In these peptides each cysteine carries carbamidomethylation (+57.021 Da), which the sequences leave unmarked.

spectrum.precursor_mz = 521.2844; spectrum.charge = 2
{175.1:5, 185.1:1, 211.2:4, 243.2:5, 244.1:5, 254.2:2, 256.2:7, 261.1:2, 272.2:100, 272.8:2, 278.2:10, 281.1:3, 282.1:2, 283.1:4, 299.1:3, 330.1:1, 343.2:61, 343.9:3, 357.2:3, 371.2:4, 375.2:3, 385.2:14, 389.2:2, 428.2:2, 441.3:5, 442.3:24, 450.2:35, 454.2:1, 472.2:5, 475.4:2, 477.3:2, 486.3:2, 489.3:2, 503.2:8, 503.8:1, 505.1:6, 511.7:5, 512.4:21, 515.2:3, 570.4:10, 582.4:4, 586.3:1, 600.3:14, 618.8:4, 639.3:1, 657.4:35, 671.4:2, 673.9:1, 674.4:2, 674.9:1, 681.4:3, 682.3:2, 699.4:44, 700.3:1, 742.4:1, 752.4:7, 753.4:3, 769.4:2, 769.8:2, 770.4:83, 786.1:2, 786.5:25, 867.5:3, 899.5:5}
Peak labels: {"175.1": "y1", "272.2": "y2", "343.2": "y3", "442.3": "y4", "570.4": "y5", "657.4": "y6", "786.5": "y7", "899.5": "y8", "450.2": "y8(2+)", "256.2": "b3", "385.2": "b4", "472.2": "b5", "600.3": "b6", "699.4": "b7", "770.4": "b8", "867.5": "b9", "582.4": "b6-H2O", "681.4": "b7-H2O", "752.4": "b8-H2O", "357.2": "a4", "512.4": "precursor-H2O(2+)", "700.3": "b7 M+1"}
What it could be: {"AAIESQVAPR": "firm, 99%"}
Monoisotopic mass: 1040.5615 Da; Precursor mass error: -6.9 ppm; Protein: Transmembrane protein 242 (AB1Y20_002569, A0AB34JBF5); Taxon: Prymnesium parvum; Measured neutral mass: 1040.554 Da

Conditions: The sample was sourced from Prymnesium parvum. Sample details: strain: 12B1; material: lyophilized cell pellet; extract: tryptic peptides (urea/SDS lysate). Digested with trypsin. Precursors were fragmented using CID; instrument: Orbitrap Fusion. Low-resolution MS/MS; allow 0.5 m/z on fragment masses.